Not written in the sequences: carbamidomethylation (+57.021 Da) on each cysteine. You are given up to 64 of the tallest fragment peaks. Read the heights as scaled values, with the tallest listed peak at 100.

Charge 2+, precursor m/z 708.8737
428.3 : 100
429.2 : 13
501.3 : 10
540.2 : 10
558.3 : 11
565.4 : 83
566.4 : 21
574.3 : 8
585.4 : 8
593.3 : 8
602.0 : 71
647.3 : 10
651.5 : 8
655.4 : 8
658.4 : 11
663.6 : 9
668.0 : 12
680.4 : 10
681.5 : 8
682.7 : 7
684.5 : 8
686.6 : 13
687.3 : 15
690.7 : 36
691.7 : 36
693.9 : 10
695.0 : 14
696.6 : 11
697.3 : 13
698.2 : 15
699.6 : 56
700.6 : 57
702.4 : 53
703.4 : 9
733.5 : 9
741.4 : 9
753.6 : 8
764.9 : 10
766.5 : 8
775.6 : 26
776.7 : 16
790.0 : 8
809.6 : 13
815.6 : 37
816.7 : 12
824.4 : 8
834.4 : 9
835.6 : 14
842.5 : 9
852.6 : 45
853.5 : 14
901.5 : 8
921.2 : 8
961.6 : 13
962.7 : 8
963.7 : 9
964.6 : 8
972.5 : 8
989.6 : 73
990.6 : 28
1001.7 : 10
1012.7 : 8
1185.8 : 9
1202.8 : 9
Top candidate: TLSNWIHHPVGR (secure)
Modified residues: none | Elemental formula: C64H97N21O16 | Calculated mass: 1415.7422 Da | Mass error: -6.6 ppm | Explained intensity: 60% | Source protein: Uncharacterized protein (CHLRE_13g576200v5, A0A2K3D005) | Protein's organism: Chlamydomonas reinhardtii
Peak annotations: 428.3: y4, 565.4: y5, 702.4: y6, 815.6: y7, 1001.7: y8, 501.3: y8++, 558.3: y9++, 1202.8: y10, 602.0: y10++, 658.4: y11++, 852.6: b7, 989.6: b8, 1185.8: b10, 684.5: y6-H2O, 585.4: b5-NH3, 697.3: b6-H2O, 834.4: b7-H2O, 972.5: b8-NH3, 574.3: a5, 824.4: a7, 699.6: parent-H2O++, 429.2: y4 isotope, 566.4: y5 isotope, 703.4: y6 isotope, 816.7: y7 isotope, 853.5: b7 isotope, 990.6: b8 isotope

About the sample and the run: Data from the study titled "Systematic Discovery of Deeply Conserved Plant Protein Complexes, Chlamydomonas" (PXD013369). Sample: Chlamydomonas reinhardtii. Sample conditions: run type: fraction series; strain: UTEX 2337 (cell wall-less); material: whole cells; extract: nuclear extract (CelLytic PN kit); method: size exclusion fractionation (BioSep-SEC-s4000), Orbitrap Fusion; fraction: 34. Proteins were digested with trypsin. The fragment scans are low resolution (about ±0.5 m/z).